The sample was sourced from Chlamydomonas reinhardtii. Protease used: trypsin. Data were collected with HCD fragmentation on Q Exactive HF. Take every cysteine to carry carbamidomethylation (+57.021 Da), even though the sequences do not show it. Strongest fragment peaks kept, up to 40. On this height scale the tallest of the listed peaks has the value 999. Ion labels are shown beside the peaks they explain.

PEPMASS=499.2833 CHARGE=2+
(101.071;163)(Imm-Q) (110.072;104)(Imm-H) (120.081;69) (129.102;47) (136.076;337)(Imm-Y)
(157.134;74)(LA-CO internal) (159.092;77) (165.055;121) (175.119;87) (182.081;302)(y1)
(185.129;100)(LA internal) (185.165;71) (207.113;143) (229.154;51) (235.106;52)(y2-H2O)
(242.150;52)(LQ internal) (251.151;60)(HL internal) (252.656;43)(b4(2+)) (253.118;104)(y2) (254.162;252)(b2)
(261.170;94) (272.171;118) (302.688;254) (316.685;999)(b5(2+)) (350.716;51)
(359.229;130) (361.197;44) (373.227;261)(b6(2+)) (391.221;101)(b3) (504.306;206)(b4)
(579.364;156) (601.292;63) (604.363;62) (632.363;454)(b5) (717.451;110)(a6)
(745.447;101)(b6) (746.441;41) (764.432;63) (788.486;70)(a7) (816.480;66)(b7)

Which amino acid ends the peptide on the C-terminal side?
Y = tyrosine.

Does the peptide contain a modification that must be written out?
No, none.

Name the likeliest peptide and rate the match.
1) RPHLQLAY	99%

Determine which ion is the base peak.
The m/z 316.685 peak is b5(2+), meaning the first 5 residues (RPHLQ), charge 2+.